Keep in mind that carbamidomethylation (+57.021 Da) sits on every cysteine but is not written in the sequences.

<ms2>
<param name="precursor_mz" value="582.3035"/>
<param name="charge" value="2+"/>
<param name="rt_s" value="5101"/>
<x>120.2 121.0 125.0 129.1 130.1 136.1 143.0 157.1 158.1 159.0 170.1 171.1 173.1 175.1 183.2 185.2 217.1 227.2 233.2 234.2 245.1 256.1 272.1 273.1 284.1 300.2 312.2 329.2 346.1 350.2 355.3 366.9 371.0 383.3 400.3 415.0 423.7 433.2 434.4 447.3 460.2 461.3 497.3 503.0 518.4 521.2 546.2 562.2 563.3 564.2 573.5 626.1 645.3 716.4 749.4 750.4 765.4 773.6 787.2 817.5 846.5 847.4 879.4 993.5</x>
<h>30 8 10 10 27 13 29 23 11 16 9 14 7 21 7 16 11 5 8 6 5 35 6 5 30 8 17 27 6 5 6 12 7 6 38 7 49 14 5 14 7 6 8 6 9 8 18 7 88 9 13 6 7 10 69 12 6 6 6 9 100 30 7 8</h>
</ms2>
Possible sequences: {"GIFPWYAPGR": "99%"}
PTMs: none | Formula: C58H78N14O12 | Share of listed intensity explained: 63% | Protein match: Uncharacterized protein (MSMEI_6244, I7FMW9) | Protein positions: 46-55 | Organism: Mycolicibacterium smegmatis
What each peak is: Imm-F = 120.2, Imm-Y = 136.1, a2 = 143.0, y1-H2O = 157.1, Imm-W = 159.0, b2 = 171.1, y1 = 175.1, b3-H2O = 300.2, y3-NH3 = 312.2, y3 = 329.2, y4-NH3 = 383.3, y4 = 400.3, y7^2 = 423.7, y8^2 = 497.3, y5-NH3 = 546.2, y5 = 563.3, y5 isotope = 564.2, prec-H2O^2 = 573.5, y6 = 749.4, y6 isotope = 750.4, b7-H2O = 817.5, y7 = 846.5, y7 isotope = 847.4, y8 = 993.5

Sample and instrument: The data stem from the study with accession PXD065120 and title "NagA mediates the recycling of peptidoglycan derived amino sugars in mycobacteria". Biological source: Mycolicibacterium smegmatis. Sample conditions: material: whole cells; medium: Middlebrook 7H9; time: mid-exponential phase (OD600 0.8); genotype: wild type. enzyme=trypsin. Instrument used: Orbitrap Fusion. Low-resolution MS/MS; allow 0.5 m/z on fragment masses.